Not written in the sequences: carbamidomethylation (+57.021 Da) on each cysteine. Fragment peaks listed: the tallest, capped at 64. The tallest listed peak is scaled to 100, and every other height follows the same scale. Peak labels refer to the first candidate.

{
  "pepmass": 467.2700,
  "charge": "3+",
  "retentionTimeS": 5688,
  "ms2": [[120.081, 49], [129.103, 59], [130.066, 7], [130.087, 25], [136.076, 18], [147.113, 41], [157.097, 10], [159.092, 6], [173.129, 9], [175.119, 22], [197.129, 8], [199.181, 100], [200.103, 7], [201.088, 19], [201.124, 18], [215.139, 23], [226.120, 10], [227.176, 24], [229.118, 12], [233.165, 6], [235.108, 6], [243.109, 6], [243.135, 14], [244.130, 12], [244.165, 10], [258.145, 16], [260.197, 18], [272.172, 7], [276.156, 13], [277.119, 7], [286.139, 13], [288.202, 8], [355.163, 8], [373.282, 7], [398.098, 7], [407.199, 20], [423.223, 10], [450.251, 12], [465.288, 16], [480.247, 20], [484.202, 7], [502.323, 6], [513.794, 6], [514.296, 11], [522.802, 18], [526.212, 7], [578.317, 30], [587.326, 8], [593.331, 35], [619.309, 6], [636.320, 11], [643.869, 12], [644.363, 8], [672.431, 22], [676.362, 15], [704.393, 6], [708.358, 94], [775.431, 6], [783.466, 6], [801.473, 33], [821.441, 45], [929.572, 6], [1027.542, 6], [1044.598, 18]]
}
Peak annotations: y1-18 129.103; y1-17 130.087; y1 147.113; a2 199.181; b2 227.176; y2 260.197; y3 373.282; y8(2+) 465.288; y4 502.323; y9-18(2+) 513.794; y9(2+) 522.802; y10-18(2+) 578.317; y10(2+) 587.326; y11(2+) 643.869; y6 672.431; y7-18 783.466; y7 801.473; y8 929.572; b9 1027.542; y9 1044.598
Assignment: ILEN[+0.9840]KEGLELLK
Match confidence: 0.90
Elemental formula: C63H110N14O21
Monoisotopic mass: 1398.7970 Da
Intensity explained: 41%
Bond coverage: 10 of 11
Protein: Alpha-enolase (ENO1, P06733)
Protein positions: 217-228
Residues the ladder does not order: G7-L8

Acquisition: The analysed material came from Homo sapiens. The peptide ions were fragmented by HCD.